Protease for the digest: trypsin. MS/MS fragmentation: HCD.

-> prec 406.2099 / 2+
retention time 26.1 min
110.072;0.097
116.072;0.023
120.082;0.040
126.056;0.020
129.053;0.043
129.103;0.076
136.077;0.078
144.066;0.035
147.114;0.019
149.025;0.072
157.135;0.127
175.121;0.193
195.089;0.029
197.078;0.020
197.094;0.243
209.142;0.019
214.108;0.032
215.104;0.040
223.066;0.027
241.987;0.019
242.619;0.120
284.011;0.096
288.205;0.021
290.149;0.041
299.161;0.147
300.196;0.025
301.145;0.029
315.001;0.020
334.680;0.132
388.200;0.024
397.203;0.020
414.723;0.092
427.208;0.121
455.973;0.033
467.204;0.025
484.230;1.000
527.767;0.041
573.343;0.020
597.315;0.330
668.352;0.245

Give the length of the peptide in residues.
7 amino acid residues.

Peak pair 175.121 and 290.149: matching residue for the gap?
The residue mass of aspartate (D) is 115.027, which matches the gap of 115.028.

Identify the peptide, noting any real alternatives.
#1 [Acetyl]-TAIGHDR [99%]

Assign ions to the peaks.
imm H 110.072, a1 116.072, b1 144.066, y1 175.121, internal-GH 195.089, b2-H2O 197.094, b2 215.104, y4 2+ 242.619, y2 290.149, y5 2+ 299.161, a3 300.196, y6 2+ 334.680, precursor-H2O 2+ 397.203, y3 427.208, y4-NH3 467.204, y4 484.230, y5 597.315, y6 668.352

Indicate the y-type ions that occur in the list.
y1, y2, y3, y4, y5 and y6.

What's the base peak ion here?
The signal at m/z 484.230 is annotated y4: the last 4 residues (GHDR), charge 1+.

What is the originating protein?
N-acetylglucosamine-1-phosphodiester alpha-N-acetylglucosaminidase (NAGPA, Q9UK23), residues 241 to 247.

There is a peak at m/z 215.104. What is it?
The signal at m/z 215.104 is annotated b2: the first 2 residues (TA), charge 1+.